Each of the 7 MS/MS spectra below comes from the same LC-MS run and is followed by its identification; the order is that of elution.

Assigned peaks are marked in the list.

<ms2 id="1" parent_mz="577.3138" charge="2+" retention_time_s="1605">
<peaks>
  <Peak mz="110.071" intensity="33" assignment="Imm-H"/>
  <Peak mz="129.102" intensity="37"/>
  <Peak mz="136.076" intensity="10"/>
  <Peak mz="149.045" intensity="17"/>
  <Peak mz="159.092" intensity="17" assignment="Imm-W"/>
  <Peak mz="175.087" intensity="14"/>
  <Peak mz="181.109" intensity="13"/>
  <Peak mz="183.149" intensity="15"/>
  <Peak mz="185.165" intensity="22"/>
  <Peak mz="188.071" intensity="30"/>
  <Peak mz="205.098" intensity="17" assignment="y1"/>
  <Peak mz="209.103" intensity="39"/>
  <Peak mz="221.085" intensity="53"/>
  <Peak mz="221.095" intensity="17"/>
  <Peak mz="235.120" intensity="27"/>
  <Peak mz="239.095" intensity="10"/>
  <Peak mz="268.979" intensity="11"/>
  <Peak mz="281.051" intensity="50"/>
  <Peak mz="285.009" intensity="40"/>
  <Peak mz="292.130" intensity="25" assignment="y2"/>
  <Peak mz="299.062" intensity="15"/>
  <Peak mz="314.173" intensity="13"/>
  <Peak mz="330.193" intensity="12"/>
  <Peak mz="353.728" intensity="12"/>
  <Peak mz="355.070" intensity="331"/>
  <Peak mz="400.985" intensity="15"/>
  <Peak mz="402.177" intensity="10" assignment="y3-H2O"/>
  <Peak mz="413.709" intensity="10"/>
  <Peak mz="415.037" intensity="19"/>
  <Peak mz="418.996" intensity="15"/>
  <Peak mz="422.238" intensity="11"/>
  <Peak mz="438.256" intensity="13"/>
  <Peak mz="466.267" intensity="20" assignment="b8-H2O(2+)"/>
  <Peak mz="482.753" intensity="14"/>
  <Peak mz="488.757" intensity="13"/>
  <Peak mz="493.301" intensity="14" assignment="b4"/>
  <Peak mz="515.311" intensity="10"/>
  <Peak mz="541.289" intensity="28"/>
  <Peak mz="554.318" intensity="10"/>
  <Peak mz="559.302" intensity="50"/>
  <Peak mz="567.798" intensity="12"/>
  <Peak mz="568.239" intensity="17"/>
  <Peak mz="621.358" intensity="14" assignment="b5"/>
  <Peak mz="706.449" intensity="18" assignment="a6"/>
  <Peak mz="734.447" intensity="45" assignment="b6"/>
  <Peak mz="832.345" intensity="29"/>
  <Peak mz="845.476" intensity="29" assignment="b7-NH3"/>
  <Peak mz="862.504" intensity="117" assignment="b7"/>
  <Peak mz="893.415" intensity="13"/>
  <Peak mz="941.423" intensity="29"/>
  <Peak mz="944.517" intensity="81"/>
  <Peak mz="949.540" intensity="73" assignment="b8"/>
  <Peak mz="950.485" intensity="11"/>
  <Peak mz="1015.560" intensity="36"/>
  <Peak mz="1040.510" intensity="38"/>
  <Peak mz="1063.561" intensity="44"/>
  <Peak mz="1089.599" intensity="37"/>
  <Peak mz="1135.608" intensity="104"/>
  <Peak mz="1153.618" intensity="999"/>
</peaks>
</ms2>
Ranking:
1) KARHQIQSW - 0.90
Mods: none
Calculated mass: 1152.6152 Da
Share of listed intensity explained: 15%

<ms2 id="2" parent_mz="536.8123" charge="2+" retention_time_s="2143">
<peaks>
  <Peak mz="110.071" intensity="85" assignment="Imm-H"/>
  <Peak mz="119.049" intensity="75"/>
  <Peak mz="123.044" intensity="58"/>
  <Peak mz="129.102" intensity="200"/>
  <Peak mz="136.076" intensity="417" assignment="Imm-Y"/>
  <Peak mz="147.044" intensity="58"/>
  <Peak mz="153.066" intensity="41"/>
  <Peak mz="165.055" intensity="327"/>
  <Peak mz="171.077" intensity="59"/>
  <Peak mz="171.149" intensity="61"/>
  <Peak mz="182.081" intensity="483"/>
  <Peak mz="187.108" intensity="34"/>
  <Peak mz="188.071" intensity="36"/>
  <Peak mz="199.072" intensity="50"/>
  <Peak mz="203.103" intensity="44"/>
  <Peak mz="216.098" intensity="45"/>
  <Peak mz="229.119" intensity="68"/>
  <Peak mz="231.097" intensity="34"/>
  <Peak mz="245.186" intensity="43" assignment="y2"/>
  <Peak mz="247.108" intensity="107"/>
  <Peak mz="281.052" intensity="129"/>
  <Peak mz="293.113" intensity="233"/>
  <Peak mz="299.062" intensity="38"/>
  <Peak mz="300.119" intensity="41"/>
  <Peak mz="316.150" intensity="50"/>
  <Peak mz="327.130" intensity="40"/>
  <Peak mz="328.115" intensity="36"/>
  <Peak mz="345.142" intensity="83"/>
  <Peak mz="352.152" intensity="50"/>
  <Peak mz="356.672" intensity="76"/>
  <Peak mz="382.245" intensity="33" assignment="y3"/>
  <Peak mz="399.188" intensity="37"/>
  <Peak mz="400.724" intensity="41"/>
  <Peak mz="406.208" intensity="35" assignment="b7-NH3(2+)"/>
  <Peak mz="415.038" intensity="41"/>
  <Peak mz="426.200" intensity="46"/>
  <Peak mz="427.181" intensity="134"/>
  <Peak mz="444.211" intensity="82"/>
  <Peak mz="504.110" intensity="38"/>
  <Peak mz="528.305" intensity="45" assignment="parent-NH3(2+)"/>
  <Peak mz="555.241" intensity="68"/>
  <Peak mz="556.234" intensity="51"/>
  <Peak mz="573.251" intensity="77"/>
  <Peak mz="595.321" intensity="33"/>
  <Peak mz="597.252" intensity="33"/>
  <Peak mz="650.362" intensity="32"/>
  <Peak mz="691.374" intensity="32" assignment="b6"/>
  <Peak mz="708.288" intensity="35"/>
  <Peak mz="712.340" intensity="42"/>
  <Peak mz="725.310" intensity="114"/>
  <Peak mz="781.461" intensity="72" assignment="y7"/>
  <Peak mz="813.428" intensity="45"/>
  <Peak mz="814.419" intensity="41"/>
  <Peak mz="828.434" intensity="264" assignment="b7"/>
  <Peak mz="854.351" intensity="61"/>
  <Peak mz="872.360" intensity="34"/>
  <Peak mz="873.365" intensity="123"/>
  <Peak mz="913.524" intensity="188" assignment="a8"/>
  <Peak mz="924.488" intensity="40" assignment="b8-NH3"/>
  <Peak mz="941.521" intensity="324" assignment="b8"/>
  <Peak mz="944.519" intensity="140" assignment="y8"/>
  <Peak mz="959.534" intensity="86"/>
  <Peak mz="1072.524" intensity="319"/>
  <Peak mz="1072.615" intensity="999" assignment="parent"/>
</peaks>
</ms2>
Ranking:
1) KYKEAAHLL - 0.99
Mods: none
Calculated mass: 1071.6077 Da
Share of listed intensity explained: 39%

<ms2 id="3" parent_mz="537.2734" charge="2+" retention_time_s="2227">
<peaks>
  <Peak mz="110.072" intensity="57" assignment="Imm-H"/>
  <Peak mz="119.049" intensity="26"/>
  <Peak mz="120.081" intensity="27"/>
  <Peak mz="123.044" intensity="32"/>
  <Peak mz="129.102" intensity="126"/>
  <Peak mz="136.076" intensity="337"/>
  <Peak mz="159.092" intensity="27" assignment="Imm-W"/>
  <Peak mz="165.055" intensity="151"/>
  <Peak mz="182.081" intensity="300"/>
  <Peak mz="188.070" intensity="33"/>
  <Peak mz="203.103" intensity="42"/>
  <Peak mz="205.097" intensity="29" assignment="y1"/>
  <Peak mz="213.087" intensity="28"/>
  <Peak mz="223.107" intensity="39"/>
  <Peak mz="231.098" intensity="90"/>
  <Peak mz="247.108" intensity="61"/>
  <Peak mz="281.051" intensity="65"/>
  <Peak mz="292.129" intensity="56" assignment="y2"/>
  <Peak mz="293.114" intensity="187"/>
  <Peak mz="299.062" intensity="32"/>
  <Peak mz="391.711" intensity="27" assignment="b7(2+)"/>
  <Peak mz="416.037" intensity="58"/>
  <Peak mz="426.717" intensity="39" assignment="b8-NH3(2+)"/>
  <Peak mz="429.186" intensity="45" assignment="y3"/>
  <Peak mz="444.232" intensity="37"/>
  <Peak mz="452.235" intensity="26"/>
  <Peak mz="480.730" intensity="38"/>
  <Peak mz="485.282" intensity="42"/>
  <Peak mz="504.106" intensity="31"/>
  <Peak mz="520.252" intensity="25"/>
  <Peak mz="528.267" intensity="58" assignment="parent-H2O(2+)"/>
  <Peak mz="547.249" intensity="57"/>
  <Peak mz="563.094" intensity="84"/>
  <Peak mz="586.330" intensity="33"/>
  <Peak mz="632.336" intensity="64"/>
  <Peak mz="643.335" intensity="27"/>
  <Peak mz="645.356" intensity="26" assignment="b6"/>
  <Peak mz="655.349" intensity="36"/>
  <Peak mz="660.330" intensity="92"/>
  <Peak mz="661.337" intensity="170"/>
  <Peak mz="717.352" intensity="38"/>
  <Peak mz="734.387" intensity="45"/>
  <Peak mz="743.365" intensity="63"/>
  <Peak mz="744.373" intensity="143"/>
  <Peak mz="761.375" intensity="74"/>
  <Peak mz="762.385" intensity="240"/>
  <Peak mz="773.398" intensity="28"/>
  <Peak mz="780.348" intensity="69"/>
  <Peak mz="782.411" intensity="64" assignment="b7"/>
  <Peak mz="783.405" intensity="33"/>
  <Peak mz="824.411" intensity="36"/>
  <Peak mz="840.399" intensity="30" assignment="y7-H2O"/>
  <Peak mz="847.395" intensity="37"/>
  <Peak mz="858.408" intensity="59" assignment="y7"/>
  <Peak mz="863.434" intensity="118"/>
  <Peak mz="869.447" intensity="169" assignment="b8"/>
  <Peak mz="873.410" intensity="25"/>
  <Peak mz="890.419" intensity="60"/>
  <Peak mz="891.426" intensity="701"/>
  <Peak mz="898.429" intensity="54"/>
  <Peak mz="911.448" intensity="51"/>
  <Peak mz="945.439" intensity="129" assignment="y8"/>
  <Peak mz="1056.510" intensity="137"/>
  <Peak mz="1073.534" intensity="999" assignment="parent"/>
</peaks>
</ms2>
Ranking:
1) KSSLTQHSW - 0.90
Mods: none
Calculated mass: 1072.5302 Da
Share of listed intensity explained: 29%
Probably mixed in: SSDRTITEY (2+, m/z 536.25): 182.081 (y1), 547.249 (b5), 660.330 (b6), 761.375 (b7), 890.419 (b8)

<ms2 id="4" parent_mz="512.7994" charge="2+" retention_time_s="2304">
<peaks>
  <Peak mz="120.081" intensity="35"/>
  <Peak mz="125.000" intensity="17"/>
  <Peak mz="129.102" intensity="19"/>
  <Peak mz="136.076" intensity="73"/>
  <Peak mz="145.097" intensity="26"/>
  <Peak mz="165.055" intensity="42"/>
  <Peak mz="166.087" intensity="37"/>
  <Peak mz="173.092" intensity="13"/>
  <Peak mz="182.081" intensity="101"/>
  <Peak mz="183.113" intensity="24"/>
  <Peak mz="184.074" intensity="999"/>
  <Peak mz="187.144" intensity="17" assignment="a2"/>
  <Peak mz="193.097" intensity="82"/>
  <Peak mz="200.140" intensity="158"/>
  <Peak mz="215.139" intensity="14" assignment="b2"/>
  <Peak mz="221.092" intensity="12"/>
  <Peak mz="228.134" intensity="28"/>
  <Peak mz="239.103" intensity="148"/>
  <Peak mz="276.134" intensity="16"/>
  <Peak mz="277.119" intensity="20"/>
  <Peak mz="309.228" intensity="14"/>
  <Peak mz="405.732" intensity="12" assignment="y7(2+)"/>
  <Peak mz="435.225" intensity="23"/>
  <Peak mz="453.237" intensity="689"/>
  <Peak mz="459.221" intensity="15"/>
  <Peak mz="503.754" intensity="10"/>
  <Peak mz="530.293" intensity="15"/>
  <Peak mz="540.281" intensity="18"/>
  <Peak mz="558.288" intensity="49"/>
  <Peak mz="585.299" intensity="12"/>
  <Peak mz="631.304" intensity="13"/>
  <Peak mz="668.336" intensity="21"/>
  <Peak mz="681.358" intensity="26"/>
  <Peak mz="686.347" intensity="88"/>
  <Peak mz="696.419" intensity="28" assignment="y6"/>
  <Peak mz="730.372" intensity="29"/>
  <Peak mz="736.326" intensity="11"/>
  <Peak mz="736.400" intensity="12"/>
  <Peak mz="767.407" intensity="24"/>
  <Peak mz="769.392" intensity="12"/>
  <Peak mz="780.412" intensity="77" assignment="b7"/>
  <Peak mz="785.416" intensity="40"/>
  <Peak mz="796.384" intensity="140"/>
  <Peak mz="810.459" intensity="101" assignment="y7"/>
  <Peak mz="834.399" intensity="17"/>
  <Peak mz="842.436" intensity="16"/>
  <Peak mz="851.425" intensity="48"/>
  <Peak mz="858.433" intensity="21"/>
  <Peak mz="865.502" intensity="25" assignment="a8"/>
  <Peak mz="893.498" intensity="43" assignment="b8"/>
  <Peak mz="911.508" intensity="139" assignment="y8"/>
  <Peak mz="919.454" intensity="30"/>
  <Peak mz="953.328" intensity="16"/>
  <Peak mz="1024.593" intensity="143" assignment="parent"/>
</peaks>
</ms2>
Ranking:
1) ITNSARHLL - 0.90
Mods: none
Calculated mass: 1023.5825 Da
Share of listed intensity explained: 16%

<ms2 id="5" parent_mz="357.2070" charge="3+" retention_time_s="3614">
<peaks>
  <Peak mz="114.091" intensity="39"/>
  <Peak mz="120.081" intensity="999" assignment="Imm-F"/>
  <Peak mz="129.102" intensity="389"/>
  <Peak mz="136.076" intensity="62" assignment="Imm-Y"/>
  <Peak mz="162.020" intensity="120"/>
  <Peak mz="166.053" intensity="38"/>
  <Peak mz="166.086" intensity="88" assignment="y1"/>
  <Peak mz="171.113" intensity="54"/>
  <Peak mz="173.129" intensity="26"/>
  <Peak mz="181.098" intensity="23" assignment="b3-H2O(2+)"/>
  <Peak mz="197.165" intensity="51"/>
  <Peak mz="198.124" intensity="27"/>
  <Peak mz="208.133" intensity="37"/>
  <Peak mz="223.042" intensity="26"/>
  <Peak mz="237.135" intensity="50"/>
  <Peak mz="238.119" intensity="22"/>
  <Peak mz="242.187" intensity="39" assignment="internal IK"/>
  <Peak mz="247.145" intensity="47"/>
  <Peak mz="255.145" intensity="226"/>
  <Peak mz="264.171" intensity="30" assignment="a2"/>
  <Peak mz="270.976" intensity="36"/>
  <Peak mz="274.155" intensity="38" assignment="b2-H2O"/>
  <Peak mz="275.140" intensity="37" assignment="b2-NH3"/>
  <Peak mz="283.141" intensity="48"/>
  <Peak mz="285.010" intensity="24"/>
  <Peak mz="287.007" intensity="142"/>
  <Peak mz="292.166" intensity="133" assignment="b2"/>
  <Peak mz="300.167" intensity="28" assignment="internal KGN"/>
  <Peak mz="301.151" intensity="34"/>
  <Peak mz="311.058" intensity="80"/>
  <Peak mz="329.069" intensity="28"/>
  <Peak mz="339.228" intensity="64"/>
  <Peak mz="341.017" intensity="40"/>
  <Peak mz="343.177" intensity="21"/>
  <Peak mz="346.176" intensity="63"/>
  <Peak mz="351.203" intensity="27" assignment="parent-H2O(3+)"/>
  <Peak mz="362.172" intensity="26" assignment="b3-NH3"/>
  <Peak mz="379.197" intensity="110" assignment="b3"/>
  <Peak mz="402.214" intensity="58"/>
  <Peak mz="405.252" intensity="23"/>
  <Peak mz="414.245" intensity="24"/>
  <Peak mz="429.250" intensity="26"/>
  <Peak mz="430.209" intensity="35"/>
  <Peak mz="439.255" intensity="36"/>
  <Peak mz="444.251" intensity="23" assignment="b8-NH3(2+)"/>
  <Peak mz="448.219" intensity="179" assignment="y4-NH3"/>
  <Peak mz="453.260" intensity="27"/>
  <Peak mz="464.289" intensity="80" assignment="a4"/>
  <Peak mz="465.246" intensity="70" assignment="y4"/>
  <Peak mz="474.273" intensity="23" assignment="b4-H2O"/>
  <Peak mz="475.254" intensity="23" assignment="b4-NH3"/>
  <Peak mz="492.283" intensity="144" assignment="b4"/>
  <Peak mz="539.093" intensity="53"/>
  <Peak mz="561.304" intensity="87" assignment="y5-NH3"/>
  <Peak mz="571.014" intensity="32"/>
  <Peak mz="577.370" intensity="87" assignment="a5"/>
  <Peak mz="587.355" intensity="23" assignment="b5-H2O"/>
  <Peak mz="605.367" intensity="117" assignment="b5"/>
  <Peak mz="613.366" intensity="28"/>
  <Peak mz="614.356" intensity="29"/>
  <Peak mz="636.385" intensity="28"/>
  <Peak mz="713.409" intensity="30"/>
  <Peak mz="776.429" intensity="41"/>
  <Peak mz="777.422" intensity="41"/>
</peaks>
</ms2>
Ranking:
1) KYSLIKGNF - 0.99
Mods: none
Calculated mass: 1068.5968 Da
Share of listed intensity explained: 53%

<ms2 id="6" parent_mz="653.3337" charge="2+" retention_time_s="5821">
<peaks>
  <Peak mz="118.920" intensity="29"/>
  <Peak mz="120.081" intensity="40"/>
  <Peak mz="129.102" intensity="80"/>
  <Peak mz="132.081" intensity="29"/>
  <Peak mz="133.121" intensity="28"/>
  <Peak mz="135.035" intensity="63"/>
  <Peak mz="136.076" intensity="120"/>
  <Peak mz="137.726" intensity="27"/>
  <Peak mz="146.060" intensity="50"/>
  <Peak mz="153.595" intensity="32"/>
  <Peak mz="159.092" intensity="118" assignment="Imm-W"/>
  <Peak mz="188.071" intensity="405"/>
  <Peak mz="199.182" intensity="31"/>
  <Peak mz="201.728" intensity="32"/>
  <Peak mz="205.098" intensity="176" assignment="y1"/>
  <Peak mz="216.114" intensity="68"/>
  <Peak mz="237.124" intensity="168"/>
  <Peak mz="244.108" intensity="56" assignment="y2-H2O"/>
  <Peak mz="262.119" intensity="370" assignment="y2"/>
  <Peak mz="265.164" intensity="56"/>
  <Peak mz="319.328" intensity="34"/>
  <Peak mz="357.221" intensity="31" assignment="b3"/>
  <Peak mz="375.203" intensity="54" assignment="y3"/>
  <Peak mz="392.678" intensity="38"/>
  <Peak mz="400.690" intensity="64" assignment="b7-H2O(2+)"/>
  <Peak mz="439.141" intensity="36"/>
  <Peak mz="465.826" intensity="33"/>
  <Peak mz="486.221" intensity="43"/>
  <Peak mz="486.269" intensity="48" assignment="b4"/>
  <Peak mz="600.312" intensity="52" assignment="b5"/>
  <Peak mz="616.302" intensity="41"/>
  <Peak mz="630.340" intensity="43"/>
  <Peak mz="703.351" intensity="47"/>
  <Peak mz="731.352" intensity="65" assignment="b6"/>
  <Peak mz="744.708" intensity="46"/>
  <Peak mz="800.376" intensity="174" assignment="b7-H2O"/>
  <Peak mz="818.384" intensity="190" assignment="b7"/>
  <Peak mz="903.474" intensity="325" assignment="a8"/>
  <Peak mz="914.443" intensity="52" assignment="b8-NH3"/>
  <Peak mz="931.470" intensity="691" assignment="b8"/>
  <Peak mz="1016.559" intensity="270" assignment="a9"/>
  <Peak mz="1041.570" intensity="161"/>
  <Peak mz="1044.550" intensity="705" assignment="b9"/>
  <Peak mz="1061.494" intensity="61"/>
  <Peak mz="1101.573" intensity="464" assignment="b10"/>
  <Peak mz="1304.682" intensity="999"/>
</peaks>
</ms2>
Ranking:
1) RTVENMSIIGW - 0.99
Mods: none
Calculated mass: 1304.6547 Da
Share of listed intensity explained: 58%

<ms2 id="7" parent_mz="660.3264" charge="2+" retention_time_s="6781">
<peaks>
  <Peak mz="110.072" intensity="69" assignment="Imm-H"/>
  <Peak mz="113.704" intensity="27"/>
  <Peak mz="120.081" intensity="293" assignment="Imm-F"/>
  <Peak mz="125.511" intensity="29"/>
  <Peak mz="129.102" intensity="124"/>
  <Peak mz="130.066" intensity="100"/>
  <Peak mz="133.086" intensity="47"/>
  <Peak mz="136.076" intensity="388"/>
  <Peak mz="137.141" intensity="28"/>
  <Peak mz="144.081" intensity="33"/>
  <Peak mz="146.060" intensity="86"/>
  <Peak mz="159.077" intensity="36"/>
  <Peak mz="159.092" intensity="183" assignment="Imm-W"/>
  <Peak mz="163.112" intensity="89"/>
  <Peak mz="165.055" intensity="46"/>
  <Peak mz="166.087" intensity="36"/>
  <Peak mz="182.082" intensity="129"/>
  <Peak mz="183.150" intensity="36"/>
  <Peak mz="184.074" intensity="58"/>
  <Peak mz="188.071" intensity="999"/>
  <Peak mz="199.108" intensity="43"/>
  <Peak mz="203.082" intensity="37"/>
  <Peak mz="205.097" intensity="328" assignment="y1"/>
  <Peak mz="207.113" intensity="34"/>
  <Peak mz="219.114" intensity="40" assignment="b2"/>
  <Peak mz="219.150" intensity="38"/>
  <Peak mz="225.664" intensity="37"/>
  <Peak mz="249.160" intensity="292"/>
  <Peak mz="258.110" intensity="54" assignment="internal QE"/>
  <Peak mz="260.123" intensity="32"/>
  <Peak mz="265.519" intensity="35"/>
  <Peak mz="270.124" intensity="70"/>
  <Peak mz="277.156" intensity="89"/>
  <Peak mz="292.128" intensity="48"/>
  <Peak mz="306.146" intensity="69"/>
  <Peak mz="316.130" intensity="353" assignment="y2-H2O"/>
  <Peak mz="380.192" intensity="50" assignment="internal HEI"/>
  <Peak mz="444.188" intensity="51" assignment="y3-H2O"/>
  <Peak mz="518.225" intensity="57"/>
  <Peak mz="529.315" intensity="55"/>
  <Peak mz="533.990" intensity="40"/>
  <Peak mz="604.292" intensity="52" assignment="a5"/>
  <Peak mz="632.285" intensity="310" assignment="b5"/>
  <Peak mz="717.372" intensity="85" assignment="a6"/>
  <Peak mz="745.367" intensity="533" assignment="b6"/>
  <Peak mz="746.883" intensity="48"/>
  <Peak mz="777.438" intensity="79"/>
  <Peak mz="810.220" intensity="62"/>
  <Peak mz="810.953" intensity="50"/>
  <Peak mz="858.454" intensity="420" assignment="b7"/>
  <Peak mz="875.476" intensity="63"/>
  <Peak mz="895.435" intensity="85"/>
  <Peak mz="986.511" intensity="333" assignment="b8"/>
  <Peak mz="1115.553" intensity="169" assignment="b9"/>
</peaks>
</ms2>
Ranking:
1) FAFHEIIQEW - 0.99
Mods: none
Calculated mass: 1318.6346 Da
Share of listed intensity explained: 48%

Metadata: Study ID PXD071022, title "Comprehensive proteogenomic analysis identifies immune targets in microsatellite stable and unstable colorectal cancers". The sample was obtained from Homo sapiens. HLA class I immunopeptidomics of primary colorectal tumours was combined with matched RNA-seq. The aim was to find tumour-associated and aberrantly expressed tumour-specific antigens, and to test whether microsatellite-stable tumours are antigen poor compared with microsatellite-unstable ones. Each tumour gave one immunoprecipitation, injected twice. Note that the peptides were measured with no protease digestion. Instrument | Orbitrap Ascend.